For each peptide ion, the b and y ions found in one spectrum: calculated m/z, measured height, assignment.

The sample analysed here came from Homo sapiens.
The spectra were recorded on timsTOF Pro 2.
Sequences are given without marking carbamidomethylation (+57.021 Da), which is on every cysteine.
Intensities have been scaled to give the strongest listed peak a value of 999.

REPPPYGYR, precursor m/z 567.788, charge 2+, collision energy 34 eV
286.1510 487 b2
395.2037 835 y3
480.2565 879 b4
577.3093 879 b5
655.3198 999 y5
752.3726 917 y6
797.3940 715 b7
849.4254 929 y7
960.4574 613 b8
978.4680 557 y8

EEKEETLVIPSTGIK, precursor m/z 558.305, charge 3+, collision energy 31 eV
317.2183 37 y3
516.2300 483 b4
602.3508 999 y6
645.2726 178 b5
746.3203 357 b6
859.4044 267 b7

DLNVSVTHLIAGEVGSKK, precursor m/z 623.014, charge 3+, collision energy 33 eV
343.1612 455 b3
419.2613 315 y4
433.7220 511 b8^2
442.2296 553 b4
444.7611 437 y9^2
518.3297 380 y5
620.3564 494 y12^2
647.3723 360 y6
669.8906 728 y13^2
704.3937 363 y7
713.4066 577 y14^2
729.3777 606 b7
762.9409 722 y15^2
775.4308 369 y8
819.9623 999 y16^2
888.5149 443 y9
1001.5990 413 y10
1138.6578 309 y11

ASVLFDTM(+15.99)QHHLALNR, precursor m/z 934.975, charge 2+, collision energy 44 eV
289.1619 777 y2
371.2289 952 b4
402.2459 409 y3
473.2831 999 y4
723.4260 543 y6
734.3719 549 b7
860.4849 430 y7
1236.6266 507 y10
1283.5837 233 b11
1396.6678 336 b12

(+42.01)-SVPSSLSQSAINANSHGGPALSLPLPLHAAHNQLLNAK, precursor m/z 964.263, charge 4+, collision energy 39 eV
500.2351 549 b5
608.8309 999 y11^2
613.3192 535 b6
700.3512 620 b7
713.8993 923 y13^2
818.9677 682 y15^2
915.4418 450 b9
917.4399 525 b19^2
937.5214 312 y8
986.4789 653 b10
1008.5585 379 y9
1009.5005 597 b21^2
1053.0165 587 b22^2
1116.6342 668 y22^2
1185.1637 525 y23^2

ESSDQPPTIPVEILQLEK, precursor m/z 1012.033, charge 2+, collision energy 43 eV
517.2980 764 y4
547.1995 999 b5
630.3821 104 y5
644.2522 353 b6
741.3050 353 b7
955.4367 522 b9
1068.6299 346 y9